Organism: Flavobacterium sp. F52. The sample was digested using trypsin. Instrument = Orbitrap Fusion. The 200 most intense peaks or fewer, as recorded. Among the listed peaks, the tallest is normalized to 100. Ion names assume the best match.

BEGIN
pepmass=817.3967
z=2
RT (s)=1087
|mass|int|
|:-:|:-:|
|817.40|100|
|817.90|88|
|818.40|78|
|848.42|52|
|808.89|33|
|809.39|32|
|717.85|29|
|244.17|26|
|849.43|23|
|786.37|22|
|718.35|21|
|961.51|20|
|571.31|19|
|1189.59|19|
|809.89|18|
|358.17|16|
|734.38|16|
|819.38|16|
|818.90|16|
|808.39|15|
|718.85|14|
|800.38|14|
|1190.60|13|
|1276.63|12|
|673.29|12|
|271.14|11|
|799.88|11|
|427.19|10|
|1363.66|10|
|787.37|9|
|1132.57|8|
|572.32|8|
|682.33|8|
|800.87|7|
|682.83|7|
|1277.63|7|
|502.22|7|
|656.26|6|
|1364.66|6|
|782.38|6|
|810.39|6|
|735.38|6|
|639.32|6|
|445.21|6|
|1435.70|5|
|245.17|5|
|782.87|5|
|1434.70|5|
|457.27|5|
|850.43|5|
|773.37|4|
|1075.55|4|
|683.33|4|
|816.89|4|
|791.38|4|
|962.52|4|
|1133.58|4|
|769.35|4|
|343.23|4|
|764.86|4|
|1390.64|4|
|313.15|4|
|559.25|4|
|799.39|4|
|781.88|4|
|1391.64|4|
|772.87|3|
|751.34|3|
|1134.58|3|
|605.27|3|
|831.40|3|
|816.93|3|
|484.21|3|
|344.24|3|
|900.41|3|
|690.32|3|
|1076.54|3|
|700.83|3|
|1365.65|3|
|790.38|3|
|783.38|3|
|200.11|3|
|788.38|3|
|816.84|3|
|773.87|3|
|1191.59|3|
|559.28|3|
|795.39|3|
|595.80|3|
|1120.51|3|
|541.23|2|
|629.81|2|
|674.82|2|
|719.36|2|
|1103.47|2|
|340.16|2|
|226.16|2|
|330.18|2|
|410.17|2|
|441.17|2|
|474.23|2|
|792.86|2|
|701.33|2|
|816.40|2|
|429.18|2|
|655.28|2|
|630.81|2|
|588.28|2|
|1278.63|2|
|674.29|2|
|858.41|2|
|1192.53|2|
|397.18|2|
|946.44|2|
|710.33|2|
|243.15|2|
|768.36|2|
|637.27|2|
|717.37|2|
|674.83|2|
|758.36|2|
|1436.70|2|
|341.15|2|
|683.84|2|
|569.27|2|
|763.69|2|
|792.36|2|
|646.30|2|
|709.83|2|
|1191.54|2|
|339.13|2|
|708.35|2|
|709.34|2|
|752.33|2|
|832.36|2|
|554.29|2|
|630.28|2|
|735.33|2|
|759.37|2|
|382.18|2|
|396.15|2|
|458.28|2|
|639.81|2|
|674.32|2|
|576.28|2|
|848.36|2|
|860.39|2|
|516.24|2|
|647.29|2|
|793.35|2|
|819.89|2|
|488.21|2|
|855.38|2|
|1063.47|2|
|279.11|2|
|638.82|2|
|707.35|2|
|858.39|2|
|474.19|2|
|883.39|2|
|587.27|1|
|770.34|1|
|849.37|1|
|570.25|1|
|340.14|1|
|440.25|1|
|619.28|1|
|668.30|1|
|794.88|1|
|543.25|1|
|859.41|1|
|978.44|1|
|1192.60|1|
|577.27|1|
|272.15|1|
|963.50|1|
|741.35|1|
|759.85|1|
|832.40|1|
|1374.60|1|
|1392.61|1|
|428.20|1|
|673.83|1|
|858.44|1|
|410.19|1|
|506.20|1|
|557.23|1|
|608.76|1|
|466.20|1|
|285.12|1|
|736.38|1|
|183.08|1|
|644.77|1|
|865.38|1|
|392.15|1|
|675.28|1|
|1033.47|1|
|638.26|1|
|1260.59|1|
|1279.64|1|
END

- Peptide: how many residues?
  16 amino acid residues.

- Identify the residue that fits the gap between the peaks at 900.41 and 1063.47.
  It works out to 163.06, which fits tyrosine (Y) (residue mass 163.06).

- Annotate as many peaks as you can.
  y2+ (244.17); y2+ iso1 (245.17); b3+ (271.14); a4+ (330.18); b4-H2O+ (340.16); b4-NH3+ (341.15); y3+ (343.23); b4+ (358.17); NYN internal (392.15); b5-H2O+ (427.19); b5-H2O+ iso1 (428.20); y4-NH3+ (440.25); b5+ (445.21); y4+ (457.27); y4+ iso1 (458.28); a6+ (474.23); b6-H2O+ (484.21); b6+ (502.22); NYNN internal (506.20); b7-H2O+ (541.23); y5-NH3+ (554.29); b7+ (559.25); y5+ (571.31); y5+ iso1 (572.32); y12-H2O++ (629.81); y12++ (638.82); b8-H2O+ (655.28); b8-NH3+ (656.26); b8+ (673.29); y13-NH3++ (673.83); b8+ iso1 (674.29); y13++ (682.33); y13++ iso1 (682.83); y13++ iso2 (683.33); y13++ iso3 (683.84); y14-NH3++ (709.34); y14++ (717.85); y14++ iso1 (718.35); y14++ iso2 (718.85); y14++ iso3 (719.36); y6+ (734.38); y6+ iso1 (735.38); y6+ iso2 (736.38); b9-H2O+ (768.36); b9-NH3+ (769.35); y15-H2O++ (772.87); y15-NH3++ (773.37); y15-NH3++ iso1 (773.87); y15++ (781.88); y15++ iso1 (782.38); y15++ iso2 (782.87); y15++ iso3 (783.38); b9+ (786.37); b9+ iso1 (787.37); b9+ iso2 (788.38); precursor-H2O++ (808.39); precursor-NH3++ (808.89); precursor-NH3++ iso1 (809.39); precursor-NH3++ iso2 (809.89); precursor-NH3++ iso3 (810.39); precursor++ (817.40); precursor++ iso1 (817.90); precursor++ iso2 (818.40); precursor++ iso3 (818.90); y7-NH3+ (831.40); y7-NH3+ iso1 (832.40); y7+ (848.42); y7+ iso1 (849.43); y7+ iso2 (850.43); b10-NH3+ (883.39); b10+ (900.41); y8+ (961.51); y8+ iso1 (962.52); b11+ (1063.47); y9+ (1075.55); y10+ (1132.57); y10+ iso1 (1133.58); y10+ iso2 (1134.58); y11+ (1189.59); y11+ iso1 (1190.60); y12+ (1276.63); y12+ iso1 (1277.63); y12+ iso2 (1278.63); y12+ iso3 (1279.64); y13+ (1363.66); y13+ iso1 (1364.66); y13+ iso2 (1365.65); b14+ (1390.64); b14+ iso1 (1391.64); y14+ (1434.70); y14+ iso1 (1435.70); y14+ iso2 (1436.70)

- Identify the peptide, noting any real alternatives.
  AQASSGGNINYNNVPK
Probability correct: 99%
Other contenders: none in contention

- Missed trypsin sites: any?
  No, none.